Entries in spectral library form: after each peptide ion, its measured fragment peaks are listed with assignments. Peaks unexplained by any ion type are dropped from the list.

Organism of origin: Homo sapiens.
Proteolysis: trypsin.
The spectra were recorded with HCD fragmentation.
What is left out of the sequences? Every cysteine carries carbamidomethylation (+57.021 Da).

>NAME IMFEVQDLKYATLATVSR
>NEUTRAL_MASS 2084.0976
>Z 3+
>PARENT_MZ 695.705
       m/z  Rel. Int.        ion
   120.080        200 immonium F
   136.075        106 immonium Y
   175.118         70         y1
   217.136       1000         a2
   244.092         81    int(QD)
   245.132        307         b2
   249.123         96 int(FE-CO)
   277.118        291    int(FE)
   339.165         34 int(EVQ-H2O)
   343.160        129   int(VQD)
   357.176         73   int(EVQ)
   361.219         56         y3
   376.186         90   int(FEV)
   392.200         48         b3
   408.158        105   int(MFE)
   456.244         28  int(VQDL)
   462.266        156         y4
   472.203         39  int(EVQD)
   504.245         30  int(FEVQ)
   507.225         41  int(MFEV)
   521.242         37         b4
   533.303        303         y5
   555.318         48      y10²⁺
   611.861         31      y11²⁺
   646.387        160         y6
   669.374         28      y12²⁺
   724.894         93  y13-NH3²⁺
   733.406         78      y13²⁺
   747.435        280         y7
   782.936        180      y14²⁺
   818.471        315         y8
   838.454         44  y15-H2O²⁺
   838.953         51 y15-H2O²⁺ 13C
   847.458        130      y15²⁺
   920.991        478      y16²⁺
   921.493        608  y16²⁺ 13C
   981.534        578         y9
  1091.620         20    y10-H2O
  1109.629        283        y10
  1222.713        135        y11
  1319.726         16    y12-H2O
  1337.741        148        y12
  1447.796         12    y13-H2O
  1448.775         23    y13-NH3
  1465.798         82        y13
  1564.871         24        y14
END
Certainty: 0.99